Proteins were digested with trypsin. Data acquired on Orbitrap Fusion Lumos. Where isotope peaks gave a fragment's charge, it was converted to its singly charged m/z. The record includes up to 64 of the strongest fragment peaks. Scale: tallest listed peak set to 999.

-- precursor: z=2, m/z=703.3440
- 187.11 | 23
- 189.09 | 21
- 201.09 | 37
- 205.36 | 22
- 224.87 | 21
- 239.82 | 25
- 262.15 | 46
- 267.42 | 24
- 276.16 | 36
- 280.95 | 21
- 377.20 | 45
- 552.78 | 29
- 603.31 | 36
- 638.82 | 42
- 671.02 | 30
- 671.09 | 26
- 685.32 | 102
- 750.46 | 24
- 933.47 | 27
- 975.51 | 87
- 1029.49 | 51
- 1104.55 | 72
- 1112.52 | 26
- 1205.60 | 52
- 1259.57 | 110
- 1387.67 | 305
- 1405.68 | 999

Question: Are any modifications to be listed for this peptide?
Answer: None.

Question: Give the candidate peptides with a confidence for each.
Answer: EATEALREETEK - near certain

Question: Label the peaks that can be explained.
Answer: 201.09: b2; 276.16: y2; 377.20: y3; 552.78: y9^2; 603.31: y10^2; 638.82: y11^2; 975.51: y8; 1029.49: b9; 1104.55: y9; 1112.52: b10-H2O; 1205.60: y10; 1259.57: b11; 1405.68: precursor

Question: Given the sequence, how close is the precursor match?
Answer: Calculated m/z: 703.3439; error: +0.1 ppm.